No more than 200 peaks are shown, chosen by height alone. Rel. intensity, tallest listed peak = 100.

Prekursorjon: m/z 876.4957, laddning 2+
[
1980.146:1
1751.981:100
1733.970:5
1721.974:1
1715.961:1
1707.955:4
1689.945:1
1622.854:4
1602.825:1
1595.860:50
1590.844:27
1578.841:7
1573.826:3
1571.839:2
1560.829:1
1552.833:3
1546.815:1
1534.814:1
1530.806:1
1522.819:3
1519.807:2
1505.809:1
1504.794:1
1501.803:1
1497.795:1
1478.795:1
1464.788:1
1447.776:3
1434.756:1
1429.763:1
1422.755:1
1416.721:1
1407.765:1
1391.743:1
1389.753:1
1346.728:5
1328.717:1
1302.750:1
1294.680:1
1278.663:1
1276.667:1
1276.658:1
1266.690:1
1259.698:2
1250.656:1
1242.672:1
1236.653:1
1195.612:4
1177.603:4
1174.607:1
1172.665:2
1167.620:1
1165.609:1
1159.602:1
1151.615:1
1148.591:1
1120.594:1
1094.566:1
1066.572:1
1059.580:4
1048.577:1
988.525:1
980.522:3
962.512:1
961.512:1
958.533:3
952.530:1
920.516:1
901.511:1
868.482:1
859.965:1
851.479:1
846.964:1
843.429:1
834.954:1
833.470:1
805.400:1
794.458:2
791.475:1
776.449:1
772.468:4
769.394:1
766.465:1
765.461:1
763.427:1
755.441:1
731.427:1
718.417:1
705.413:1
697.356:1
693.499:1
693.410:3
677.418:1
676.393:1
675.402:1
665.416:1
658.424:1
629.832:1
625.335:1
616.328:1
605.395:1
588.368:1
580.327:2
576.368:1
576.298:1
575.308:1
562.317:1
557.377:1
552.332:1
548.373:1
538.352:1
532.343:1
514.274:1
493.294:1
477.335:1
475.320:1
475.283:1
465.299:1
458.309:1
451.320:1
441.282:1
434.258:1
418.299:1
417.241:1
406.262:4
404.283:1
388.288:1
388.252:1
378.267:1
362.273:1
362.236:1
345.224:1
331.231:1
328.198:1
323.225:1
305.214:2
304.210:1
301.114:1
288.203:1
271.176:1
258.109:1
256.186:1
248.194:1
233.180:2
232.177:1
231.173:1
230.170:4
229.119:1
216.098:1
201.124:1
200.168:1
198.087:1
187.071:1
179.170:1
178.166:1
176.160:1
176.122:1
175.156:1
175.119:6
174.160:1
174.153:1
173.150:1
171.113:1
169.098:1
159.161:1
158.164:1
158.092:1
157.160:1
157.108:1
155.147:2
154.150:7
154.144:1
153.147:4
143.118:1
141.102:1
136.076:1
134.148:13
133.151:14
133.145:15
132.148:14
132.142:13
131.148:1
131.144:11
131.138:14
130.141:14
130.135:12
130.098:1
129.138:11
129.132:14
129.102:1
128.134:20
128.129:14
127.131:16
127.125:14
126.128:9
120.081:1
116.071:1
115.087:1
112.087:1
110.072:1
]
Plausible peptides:
#1 [TMTpro]-TSSLTGENTVLGIR (99%)
Chemical formula: C68[13C]7H131N19[15N]2O26
Monoisotopic mass: 1750.9750 Da
Precursor error: +1.1 ppm
Backbone bonds with an ion: 13 of 13
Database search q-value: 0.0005
Neutral mass: 1750.977 Da
Annotation: immonium R-NH3 112.087, reporter ion 126.128, reporter ion 127.125, reporter ion 127.131, reporter ion 128.129, reporter ion 128.134, reporter ion 129.132, reporter ion 129.138, reporter ion 130.135, reporter ion 130.141, reporter ion 131.138, reporter ion 131.144, reporter ion 131.148, reporter ion 132.142, reporter ion 132.148, reporter ion 133.145, reporter ion 133.151, reporter ion 134.148, y1-H2O+ 157.108, y1-NH3+ 158.092, y1+ 175.119, y1+ 13C 176.122, y2-NH3+ 271.176, y2+ 288.203, cleaved tag 305.214, y3-NH3+ 328.198, y3+ 345.224, a1+ 378.267, b1+ 406.262, y4-NH3+ 441.282, y4+ 458.309, a2+ 465.299, b2-H2O+ 475.283, b2+ 493.294, a3+ 552.332, y5+ 557.377, b3-H2O+ 562.317, b3+ 580.327, y6+ 658.424, a4+ 665.416, b4-H2O+ 675.402, b4+ 693.410, y7-NH3+ 755.441, a5+ 766.465, y7+ 772.468, b5-H2O+ 776.449, b5+ 794.458, b6-H2O+ 833.470, b6+ 851.479, y8+ 901.511, a7+ 952.530, y9+ 958.533, b7-H2O+ 962.512, b7+ 980.522, y10+ 1059.580, a8+ 1066.572, b8+ 1094.566, a9+ 1167.620, y11+ 1172.665, b9-H2O+ 1177.603, b9+ 1195.612, y12-NH3+ 1242.672, y12+ 1259.698, a10+ 1266.690, b10-H2O+ 1276.667, b10+ 1294.680, y13-H2O+ 1328.717, y13+ 1346.728, b11-H2O+ 1389.753, b11+ 1407.765, b12+ 1464.788, p+ 1751.981

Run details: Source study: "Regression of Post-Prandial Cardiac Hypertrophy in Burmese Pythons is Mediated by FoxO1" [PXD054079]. The biological source of the sample is Python bivittatus. Sample conditions: material: heart ventricle tissue; mixed: pooled feeding timepoints (TMT multiplex). Proteolytic enzyme: trypsin. These spectra were measured on Q Exactive HF-X. Where isotope peaks gave a fragment's charge, it was converted to its singly charged m/z.